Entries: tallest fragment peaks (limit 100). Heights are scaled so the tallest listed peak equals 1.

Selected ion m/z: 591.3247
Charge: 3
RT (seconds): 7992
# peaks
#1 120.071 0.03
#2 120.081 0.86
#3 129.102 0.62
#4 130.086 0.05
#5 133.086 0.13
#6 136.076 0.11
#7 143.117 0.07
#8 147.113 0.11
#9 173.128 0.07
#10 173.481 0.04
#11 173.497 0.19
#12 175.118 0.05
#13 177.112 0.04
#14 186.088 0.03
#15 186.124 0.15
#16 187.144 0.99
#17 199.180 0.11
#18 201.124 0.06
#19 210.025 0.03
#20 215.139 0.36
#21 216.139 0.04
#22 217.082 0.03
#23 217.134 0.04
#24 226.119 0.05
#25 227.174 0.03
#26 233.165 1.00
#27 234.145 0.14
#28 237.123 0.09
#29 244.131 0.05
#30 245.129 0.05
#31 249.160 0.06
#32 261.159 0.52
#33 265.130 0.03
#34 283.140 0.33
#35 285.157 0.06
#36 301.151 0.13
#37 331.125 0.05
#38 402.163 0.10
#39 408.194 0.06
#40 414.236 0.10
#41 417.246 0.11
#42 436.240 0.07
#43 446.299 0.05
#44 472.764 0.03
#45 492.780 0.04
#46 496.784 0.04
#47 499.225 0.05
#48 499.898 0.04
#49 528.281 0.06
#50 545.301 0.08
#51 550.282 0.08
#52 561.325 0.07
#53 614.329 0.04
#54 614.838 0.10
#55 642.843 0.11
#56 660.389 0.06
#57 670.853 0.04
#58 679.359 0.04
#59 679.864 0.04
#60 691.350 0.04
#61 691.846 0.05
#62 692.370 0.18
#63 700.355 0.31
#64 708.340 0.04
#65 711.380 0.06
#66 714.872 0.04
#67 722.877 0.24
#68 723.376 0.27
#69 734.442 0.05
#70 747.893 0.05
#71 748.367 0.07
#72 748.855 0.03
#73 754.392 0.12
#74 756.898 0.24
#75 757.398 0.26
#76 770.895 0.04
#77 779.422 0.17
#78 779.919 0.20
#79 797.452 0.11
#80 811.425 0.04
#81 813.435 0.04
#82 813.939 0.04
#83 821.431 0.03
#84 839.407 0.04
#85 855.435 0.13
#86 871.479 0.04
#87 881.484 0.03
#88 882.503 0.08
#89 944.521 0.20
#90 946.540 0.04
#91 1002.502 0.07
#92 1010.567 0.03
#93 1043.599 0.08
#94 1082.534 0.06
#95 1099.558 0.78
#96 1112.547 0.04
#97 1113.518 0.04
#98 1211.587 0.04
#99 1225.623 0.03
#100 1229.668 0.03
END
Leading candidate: TLISENAVFHVDLVSK
Confidence: high, 99%
Modified residues: none
Mass error: +0.4 ppm
Explained intensity: 41%
Source protein: Leucine--tRNA ligase, cytoplasmic (Lars1, Q8BMJ2)
Residues: 1141-1156
Taxon: Mus musculus
Neutral mass: 1770.952 Da
Order not fixed by the main ion series: T1-L2, N6-A7, L13-V14
Peak identities:
147.11: y1
234.15: y2
446.30: y4
561.33: y5
660.39: y6
797.45: y7
944.52: y8
472.76: y8²⁺
1043.60: y9
614.84: y11²⁺
679.36: y12²⁺
722.88: y13²⁺
779.42: y14²⁺
215.14: b2
813.44: b15²⁺
129.10: y1-H2O
130.09: y1-NH3
670.85: y12-NH3²⁺
770.90: y14-NH3²⁺
811.43: b8-NH3
187.14: a2
285.16: int(NAV)
331.13: int(SEN)
402.16: int(SENA)
120.08: Imm-F
679.86: y12²⁺ isotope
723.38: y13²⁺ isotope
779.92: y14²⁺ isotope
813.94: b15²⁺ isotope

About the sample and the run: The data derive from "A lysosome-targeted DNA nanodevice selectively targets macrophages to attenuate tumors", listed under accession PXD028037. Organism(s): Mus musculus. Digestion: trypsin. Instrument: Orbitrap Fusion Lumos, HCD.